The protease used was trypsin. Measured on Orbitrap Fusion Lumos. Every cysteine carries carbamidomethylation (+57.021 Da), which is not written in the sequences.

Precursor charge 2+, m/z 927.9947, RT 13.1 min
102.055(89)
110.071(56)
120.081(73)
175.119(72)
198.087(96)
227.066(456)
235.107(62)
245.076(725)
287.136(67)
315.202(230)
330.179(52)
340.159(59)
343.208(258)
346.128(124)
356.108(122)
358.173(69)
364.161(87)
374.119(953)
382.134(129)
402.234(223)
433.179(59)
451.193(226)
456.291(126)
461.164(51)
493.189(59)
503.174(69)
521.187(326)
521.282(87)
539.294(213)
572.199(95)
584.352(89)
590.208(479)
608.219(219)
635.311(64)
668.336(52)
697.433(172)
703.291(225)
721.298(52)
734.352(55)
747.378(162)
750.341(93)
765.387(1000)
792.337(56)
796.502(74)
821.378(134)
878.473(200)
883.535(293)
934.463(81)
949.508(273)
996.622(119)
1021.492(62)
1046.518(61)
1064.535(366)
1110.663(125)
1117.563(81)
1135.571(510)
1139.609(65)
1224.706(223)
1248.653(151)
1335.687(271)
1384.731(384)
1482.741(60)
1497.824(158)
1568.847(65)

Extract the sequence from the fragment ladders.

With m/z 927.9947 and charge 2+, the precursor has a neutral mass of 1853.975 Da.

y series | from C-terminus | start H2O + H+ (19.018):
y1 175.119: +156.101 = R
y3 343.208: +168.089 = a gap that could be A + P
y4 456.291: +113.083 = L/I
y5 584.352: +128.061 = Q
y6 697.433: +113.081 = L/I
y7 796.502: +99.069 = V
y8 883.535: +87.033 = S
y9 996.622: +113.087 = L/I
y10 1110.663: +114.041 = N
y11 1224.706: +114.043 = N
y12 1384.731: +160.025 = C(+57.02)
y13 1497.824: +113.093 = L/I
y14 1568.847: +71.023 = A
Step from the last y ion to MH+: 286.14 = residues not identified by this step

Reading from the N-terminal end, the b series starts at a proton (1.007):
b? 287.136: +286.129 = residues not identified by this step
b? 358.173: +71.037 = A

From these steps alone: <286.129>ALCNNLSVLQL<168.089>R. Read L as L or I.

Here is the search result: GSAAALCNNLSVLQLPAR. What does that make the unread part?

286.129 = GSAA (calculated 286.128)
168.089 = PA (calculated 168.090)
Total: 1853.978 Da calculated, 1853.975 Da from the precursor.

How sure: 99%
Assigned peaks: 175.119 -> y1; 198.087 -> b3-18; 287.136 -> b4; 330.179 -> a5; 340.159 -> b5-18; 343.208 -> y3; 358.173 -> b5; 456.291 -> y4; 584.352 -> y5; 697.433 -> y6; 796.502 -> y7; 883.535 -> y8; 996.622 -> y9; 1110.663 -> y10; 1224.706 -> y11; 1384.731 -> y12; 1497.824 -> y13; 1568.847 -> y14